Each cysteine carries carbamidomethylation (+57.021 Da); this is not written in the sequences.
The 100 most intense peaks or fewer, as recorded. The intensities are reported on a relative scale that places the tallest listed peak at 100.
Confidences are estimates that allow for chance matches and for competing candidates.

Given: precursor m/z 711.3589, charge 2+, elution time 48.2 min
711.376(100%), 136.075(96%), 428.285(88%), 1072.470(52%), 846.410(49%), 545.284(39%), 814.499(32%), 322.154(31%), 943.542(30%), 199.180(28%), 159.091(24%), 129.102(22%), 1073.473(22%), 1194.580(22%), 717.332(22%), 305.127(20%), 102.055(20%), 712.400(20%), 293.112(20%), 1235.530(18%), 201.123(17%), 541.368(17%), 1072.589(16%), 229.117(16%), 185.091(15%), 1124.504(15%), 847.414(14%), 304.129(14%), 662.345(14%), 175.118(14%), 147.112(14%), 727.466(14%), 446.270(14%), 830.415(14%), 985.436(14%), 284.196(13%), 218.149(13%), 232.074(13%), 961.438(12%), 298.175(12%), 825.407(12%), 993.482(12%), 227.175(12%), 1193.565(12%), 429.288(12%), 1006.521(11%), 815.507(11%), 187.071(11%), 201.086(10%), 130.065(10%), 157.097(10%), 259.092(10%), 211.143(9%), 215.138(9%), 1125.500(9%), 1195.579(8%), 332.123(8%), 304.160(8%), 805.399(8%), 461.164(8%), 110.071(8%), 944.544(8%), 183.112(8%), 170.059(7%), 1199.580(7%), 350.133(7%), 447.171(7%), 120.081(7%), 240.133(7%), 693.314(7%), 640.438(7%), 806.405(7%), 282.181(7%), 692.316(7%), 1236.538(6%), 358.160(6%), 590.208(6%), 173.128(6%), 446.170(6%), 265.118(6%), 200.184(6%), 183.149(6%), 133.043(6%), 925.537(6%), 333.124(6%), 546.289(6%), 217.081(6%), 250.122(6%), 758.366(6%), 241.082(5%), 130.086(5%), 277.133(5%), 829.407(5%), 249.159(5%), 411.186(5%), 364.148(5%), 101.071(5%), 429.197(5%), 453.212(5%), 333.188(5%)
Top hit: EGYEESSVLPLAK (0.99)
Chemical formula: C63H100N14O23 | Calculated monoisotopic mass: 1420.7086 Da | Matched intensity: 32% | Observed mass: 1420.703 Da
Identified fragments: immonium Y 136.075; y4 428.285; y8 814.499; y9 943.542; y1-H2O 129.102; a1 102.055; y2-NH3 201.123; y5 541.368; y10 1072.589; y1 147.112; y7 727.466; y2 218.149; y4 M+1 429.288; y8 M+1 815.507; b2 187.071; b3-H2O 332.123; b4-H2O 461.164; y9 M+1 944.544; b3 350.133; y6 640.438; int PLA 282.181; b5-H2O 590.208; y9-H2O 925.537; y1-NH3 130.086
Probably co-isolated: WYSCYTDLASR, charge 2, m/z 711.31; its peaks: y1 175.118; y3 333.188; y4 446.270; y6 662.345; y7 825.407; y8 985.436; y9 1072.470; y10 1235.530

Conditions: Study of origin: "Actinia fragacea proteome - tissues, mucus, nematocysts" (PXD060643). Species sampled: Actinia fragacea. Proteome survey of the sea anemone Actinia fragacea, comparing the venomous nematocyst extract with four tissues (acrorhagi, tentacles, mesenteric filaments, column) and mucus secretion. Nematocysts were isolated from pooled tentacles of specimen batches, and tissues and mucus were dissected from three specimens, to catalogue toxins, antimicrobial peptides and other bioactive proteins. Sample conditions: material: nematocysts; extract: SDT buffer protein extract, trypsin digest. Protease for the digest: trypsin. Data were collected on Q Exactive HF.